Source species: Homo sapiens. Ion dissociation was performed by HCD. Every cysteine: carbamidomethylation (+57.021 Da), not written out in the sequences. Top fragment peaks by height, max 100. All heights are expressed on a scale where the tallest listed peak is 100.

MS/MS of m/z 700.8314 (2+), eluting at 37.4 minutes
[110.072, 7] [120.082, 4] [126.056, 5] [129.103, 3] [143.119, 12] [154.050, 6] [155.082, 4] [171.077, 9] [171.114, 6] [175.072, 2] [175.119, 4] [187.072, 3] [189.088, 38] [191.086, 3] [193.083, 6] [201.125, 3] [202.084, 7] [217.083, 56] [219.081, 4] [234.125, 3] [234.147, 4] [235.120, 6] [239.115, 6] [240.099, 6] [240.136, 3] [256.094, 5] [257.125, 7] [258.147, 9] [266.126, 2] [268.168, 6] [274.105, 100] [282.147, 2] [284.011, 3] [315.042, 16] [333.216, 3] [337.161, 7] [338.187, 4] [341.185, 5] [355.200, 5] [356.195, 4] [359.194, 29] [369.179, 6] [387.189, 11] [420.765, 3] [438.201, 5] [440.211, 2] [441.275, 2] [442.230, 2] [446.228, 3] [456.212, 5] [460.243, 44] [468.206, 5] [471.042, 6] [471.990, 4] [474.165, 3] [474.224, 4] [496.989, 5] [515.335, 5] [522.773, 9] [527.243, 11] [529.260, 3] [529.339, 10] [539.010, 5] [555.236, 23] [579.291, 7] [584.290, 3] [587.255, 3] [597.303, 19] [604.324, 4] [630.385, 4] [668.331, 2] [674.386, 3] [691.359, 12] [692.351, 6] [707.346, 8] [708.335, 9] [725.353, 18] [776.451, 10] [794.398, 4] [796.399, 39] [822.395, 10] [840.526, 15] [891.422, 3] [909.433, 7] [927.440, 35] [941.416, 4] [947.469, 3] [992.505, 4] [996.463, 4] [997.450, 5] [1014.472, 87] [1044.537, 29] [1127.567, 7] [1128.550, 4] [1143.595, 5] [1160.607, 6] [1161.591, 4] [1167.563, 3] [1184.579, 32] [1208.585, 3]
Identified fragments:
y2 193.083
y5 460.243
y6 597.303
y8 796.399
y9 927.440
y10 1014.472
y11 1127.567
y12 1184.579
b2 217.083
b3 274.105
b4 387.189
b5 474.224
b9 941.416
b12 1208.585
y2-H2O 175.072
y5-H2O 442.230
y6-H2O 579.291
y7-H2O 707.346
y7-NH3 708.335
y9-H2O 909.433
y10-H2O 996.463
y10-NH3 997.450
b3-H2O 256.094
b4-H2O 369.179
b5-H2O 456.212
b6-H2O 587.255
a2 189.088
a4 359.194
a5 446.228
internal GL-CO 143.119
internal PG 155.082
internal GL 171.114
internal EG 187.072
internal SM-CO 191.086
internal LS 201.125
internal SM 219.081
internal HP 235.120
internal GLS-H2O 240.136
internal GLS 258.147
internal QH 266.126
internal PGL 268.168
internal AQH 337.161
internal PGLS 355.200
internal MAQH 468.206
immonium H 110.072
Proposed sequence: SEGLSMAQHPGLSS
How sure: 99%
Mods: none
Elemental formula: C57H93N17O22S
Calculated monoisotopic mass: 1399.6402 Da
Precursor mass error: +5.8 ppm
Backbone bonds with an ion: 8 of 13
Protein match: rRNA methyltransferase 1, mitochondrial (MRM1, Q6IN84)
Residues: 330-343
Stretches of unproven order: S1-E2, A7-Q8, P10-L12